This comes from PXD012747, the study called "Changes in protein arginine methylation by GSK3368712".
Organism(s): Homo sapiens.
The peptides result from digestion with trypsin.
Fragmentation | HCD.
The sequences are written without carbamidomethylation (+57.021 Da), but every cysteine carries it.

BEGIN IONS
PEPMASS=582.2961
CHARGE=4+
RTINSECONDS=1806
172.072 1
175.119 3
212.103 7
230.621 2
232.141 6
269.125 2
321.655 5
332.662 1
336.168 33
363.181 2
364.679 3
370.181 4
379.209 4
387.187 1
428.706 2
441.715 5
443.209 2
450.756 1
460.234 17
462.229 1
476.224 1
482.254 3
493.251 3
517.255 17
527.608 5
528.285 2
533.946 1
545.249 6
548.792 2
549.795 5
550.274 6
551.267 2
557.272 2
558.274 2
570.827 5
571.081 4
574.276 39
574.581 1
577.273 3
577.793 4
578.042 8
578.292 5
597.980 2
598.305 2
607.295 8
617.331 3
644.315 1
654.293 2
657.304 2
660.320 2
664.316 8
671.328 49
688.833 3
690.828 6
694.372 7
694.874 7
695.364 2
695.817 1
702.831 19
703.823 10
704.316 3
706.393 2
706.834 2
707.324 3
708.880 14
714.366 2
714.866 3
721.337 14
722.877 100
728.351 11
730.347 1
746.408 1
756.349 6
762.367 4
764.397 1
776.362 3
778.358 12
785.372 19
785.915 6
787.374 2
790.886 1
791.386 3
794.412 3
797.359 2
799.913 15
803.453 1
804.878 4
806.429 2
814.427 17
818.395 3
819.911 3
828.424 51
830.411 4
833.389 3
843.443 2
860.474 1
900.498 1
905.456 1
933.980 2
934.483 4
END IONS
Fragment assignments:
mz,ion
175.119,y1 +R
232.141,y2 +G
363.181,y3 +M
460.234,y4 +P
230.621,y4++
517.255,y5 +G
574.276,y6 +G
671.328,y7 +P
336.168,y7++
728.351,y8 +G
364.679,y8++
785.372,y9 +G
441.715,y10++ +P
794.412,y18++
493.251,y22++++
545.249,b5
321.655,b6++ +P
370.181,b7++ +P
617.331,b12++
694.372,b14++ +PG
722.877,b15++ +G
482.254,b15+++
799.913,b17++ +PG
828.424,b18++ +G
905.456,b20++ +PG
933.980,b21++ +G
443.209,y4-NH3
818.395,b8-H2O
714.366,b15-NH3++
819.911,b18-NH3++
577.793,p-H2O++++
578.042,p-NH3++++
212.103,internal GGP
269.125,internal GGPG
578.292,p-NH3++++ M+1
694.874,b14++ M+1
714.866,b15-NH3++ M+1
934.483,b21++ M+1
Putative peptide: EGR(me)GMPPPLR(me)GGPGGPGGPGGPMGR (0.80)
Precursor neutral mass: 2325.155 Da